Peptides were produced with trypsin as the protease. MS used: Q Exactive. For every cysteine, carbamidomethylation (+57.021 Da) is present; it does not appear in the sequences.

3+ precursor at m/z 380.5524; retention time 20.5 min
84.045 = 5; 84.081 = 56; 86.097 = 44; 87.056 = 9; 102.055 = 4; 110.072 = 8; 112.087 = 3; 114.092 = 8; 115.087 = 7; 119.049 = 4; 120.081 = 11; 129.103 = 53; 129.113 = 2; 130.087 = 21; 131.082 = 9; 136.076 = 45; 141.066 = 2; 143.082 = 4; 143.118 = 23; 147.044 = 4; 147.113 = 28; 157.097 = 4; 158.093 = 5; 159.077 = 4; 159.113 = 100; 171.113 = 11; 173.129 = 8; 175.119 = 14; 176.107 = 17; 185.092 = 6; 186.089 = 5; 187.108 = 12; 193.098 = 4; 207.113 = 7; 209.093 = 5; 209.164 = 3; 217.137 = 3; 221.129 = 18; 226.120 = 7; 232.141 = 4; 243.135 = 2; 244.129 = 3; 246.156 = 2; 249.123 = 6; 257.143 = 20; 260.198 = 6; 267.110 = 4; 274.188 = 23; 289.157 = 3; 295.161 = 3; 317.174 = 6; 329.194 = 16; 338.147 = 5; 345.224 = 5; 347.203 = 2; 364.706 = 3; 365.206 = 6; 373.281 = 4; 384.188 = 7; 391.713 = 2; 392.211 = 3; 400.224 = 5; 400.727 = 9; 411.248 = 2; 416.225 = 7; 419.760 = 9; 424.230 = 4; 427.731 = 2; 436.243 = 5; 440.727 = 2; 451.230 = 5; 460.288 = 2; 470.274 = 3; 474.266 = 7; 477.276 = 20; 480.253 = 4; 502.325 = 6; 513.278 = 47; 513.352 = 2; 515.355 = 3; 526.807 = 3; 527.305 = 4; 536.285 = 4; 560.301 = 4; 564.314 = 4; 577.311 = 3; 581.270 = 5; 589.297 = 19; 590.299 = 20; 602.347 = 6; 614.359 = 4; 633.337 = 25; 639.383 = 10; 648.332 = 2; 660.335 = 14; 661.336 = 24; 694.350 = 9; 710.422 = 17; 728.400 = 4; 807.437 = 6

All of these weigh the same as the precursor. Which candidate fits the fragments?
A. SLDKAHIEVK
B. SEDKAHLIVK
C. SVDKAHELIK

Answer: C

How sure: 0.99
Matched peaks:
imm. E-H2O: 84.045
imm. K-NH3: 84.081
imm. L/I: 86.097
imm. E: 102.055
imm. H: 110.072
y1-H2O: 129.103
y1-NH3: 130.087
y1: 147.113
a2: 159.113
b2: 187.108
y2: 260.198
internal-AHE: 338.147
y6-NH3(2+): 347.203
y3: 373.281
b7(2+): 384.188
y7-NH3(2+): 411.248
y7(2+): 419.760
b8(2+): 440.727
internal-AHEL: 451.230
y8(2+): 477.276
y4: 502.325
y9(2+): 526.807
y5: 639.383
y6: 710.422